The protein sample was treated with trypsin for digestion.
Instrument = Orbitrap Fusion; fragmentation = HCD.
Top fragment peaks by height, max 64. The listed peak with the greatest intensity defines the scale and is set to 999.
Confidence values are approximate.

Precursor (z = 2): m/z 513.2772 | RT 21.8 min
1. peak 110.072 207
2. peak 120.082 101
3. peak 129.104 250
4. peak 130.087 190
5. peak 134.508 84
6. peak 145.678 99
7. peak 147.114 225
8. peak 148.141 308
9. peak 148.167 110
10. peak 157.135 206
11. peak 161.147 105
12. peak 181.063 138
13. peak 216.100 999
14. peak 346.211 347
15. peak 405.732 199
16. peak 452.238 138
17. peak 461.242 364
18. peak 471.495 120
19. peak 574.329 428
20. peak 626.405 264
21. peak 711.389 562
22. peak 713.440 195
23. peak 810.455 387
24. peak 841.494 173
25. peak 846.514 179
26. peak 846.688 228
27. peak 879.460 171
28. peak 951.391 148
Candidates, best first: {"SQVHLDAGAK": "99%"}
Modified residues: none; Elemental formula: C43H72N14O15; Precursor mass error: +9.4 ppm; Matched intensity: 62%; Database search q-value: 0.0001; Observed mass: 1024.540 Da; Order not shown by the fragments: S1-Q2, A7-A9
Ions assigned:
- y1+, 147.114
- y4+, 346.211
- y5+, 461.242
- y6+, 574.329
- y7+, 711.389
- y8+, 810.455
- y8++, 405.732
- b2+, 216.100
- b4+, 452.238
- y1-H2O+, 129.104
- y1-NH3+, 130.087
- Imm-H, 110.072